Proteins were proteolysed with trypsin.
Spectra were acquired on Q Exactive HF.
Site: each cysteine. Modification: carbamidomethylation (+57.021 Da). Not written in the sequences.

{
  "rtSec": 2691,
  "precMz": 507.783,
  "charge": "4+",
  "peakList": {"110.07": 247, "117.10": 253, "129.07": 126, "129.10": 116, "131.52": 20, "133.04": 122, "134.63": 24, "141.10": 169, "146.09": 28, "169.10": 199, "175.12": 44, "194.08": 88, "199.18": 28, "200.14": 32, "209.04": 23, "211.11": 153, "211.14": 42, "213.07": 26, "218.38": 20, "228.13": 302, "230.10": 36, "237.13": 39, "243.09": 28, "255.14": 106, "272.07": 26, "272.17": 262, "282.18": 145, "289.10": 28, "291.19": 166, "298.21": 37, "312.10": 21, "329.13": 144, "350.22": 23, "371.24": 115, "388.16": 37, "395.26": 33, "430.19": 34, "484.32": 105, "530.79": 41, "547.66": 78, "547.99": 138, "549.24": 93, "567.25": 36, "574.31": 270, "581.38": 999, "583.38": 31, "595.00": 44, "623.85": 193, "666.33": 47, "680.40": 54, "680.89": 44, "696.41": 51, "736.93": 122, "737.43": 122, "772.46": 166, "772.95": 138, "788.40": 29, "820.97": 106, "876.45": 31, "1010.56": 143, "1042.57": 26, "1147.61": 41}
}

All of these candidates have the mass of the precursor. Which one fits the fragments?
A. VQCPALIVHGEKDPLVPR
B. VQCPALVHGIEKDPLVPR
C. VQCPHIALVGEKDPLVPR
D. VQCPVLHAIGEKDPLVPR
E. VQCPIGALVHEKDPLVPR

Option: A; peptide: VQCPALIVHGEKDPLVPR. Match counts for b and y ions: 18 for A, 14 for B, 13 for C, 13 for D and 12 for E.

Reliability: confident
Peak identities:
110.07 imm. H
133.04 imm. C(cam)
141.10 int(PA-CO)
169.10 int(PA)
175.12 y1
200.14 a2
211.11 b2-NH3
211.14 int(PL)
228.13 b2
237.13 int(VH)
255.14 y2-NH3
272.17 y2
282.18 int(PAL)
289.10 int(QC)
291.19 y5++
298.21 int(ALI)
329.13 int(CPA)
350.22 int(IVH)
371.24 y3
388.16 b3
395.26 int(PALI)
430.19 int(GEKD)
484.32 y4
547.66 y15+++
574.31 y10++
581.38 y5
623.85 y11++
680.40 y12++
696.41 y6
736.93 y13++
737.43 y13++ M+1
772.46 y14++
820.97 y15++
1010.56 y9
1147.61 y10